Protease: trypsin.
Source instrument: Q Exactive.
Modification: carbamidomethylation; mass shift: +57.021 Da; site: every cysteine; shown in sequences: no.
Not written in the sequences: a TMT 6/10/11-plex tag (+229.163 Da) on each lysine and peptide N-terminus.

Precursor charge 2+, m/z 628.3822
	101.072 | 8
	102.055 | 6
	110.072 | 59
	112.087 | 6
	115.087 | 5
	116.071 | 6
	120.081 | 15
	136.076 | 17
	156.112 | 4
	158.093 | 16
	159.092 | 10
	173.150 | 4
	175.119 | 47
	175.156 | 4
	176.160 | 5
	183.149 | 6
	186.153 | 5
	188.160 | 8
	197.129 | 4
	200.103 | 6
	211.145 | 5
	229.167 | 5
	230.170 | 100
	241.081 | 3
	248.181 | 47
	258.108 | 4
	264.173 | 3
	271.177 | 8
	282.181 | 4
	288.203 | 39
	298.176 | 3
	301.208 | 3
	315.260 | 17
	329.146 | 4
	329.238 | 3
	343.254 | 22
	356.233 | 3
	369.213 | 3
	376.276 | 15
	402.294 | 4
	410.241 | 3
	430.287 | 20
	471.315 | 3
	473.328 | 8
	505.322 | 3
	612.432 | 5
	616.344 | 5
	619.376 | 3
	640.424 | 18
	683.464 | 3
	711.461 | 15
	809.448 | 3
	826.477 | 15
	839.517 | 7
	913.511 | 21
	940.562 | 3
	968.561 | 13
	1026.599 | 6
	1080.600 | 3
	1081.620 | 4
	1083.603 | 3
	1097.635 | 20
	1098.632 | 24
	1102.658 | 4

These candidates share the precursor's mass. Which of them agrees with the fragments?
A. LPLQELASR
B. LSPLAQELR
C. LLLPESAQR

Chosen: B (LSPLAQELR). Matches (b and y ions) = 3 for A, 11 for B and 3 for C.

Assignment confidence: near certain
Ions assigned:
- 101.072: imm(Q)
- 102.055: imm(E)
- 112.087: imm(R-NH3)
- 158.093: y1-NH3
- 175.119: y1
- 230.170: whole tag
- 271.177: y2-NH3
- 282.181: int. PLA
- 288.203: y2
- 298.176: int. SPL
- 315.260: a1
- 329.146: int. AQE
- 343.254: b1
- 369.213: int. SPLA
- 402.294: a2
- 410.241: int. PLAQ
- 430.287: b2
- 612.432: a4
- 616.344: y5
- 619.376: p-H2O²⁺
- 640.424: b4
- 683.464: a5
- 711.461: b5
- 809.448: y7-NH3
- 826.477: y7
- 839.517: b6
- 913.511: y8
- 940.562: a7
- 968.561: b7